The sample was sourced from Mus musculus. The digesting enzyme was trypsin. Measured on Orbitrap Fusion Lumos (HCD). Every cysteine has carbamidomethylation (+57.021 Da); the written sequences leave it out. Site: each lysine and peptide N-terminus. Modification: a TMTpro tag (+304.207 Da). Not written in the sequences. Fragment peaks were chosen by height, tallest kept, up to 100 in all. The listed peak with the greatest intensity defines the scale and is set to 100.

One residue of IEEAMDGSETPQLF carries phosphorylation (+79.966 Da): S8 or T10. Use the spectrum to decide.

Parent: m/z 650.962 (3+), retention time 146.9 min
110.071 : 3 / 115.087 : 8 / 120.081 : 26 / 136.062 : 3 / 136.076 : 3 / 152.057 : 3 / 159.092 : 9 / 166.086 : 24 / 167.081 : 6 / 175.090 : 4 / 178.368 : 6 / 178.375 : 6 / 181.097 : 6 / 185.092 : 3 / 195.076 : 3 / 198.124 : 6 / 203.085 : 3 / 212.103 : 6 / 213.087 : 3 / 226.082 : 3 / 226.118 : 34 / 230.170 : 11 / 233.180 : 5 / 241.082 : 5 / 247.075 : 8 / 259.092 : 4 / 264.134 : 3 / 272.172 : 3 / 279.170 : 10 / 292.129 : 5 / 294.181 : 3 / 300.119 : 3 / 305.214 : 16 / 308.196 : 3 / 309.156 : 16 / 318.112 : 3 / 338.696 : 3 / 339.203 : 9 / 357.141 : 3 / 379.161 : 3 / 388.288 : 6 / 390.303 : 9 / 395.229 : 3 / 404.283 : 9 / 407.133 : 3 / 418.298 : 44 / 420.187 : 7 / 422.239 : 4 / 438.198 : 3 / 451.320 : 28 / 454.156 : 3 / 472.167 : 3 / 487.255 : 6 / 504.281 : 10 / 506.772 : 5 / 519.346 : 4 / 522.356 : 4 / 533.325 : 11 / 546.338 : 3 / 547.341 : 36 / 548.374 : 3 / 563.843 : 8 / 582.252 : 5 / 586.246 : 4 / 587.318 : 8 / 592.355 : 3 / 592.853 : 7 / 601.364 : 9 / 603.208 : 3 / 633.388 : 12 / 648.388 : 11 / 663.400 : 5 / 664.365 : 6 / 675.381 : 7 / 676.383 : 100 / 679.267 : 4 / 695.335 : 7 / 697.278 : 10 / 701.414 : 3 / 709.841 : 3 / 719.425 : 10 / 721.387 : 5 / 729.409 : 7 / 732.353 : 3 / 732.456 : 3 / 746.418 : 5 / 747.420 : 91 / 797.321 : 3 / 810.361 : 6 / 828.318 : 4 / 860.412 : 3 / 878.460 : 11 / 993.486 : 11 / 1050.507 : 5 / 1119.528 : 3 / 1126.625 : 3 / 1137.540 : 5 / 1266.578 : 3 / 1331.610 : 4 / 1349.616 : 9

ion(s): b_8 at 1137.540 and b_9 at 1266.578 | fits: T10 | does not fit: S8. The site is T10: IEEAMDGSET(ph)PQLF.

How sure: confident
Annotated peaks: {"166.09": "y_1 +F", "279.17": "y_2 +L", "504.28": "y_4 +PQ", "418.30": "b_1 +I", "547.34": "b_2 +E", "676.38": "b_3 +E", "747.42": "b_4 +A", "878.46": "b_5 +M", "993.49": "b_6 +D", "1050.51": "b_7 +G", "1137.54": "b_8 +S", "1266.58": "b_9 +E", "487.26": "y_4-NH3", "587.32": "y_5-H3PO4", "860.41": "y_8-H3PO4", "729.41": "b_4-H2O", "1119.53": "b_8-H2O", "1349.62": "b_10-H3PO4", "390.30": "a_1", "519.35": "a_2", "648.39": "a_3", "719.43": "a_4", "175.09": "int. AM-CO", "198.12": "int. PQ-CO", "203.09": "int. AM", "226.12": "int. PQ", "241.08": "int. EE-H2O", "247.08": "int. MD", "259.09": "int. EE", "318.11": "int. AMD", "339.20": "int. PQL", "407.13": "int. T(ph)PQ", "120.08": "F immonium", "305.21": "cleaved tag"}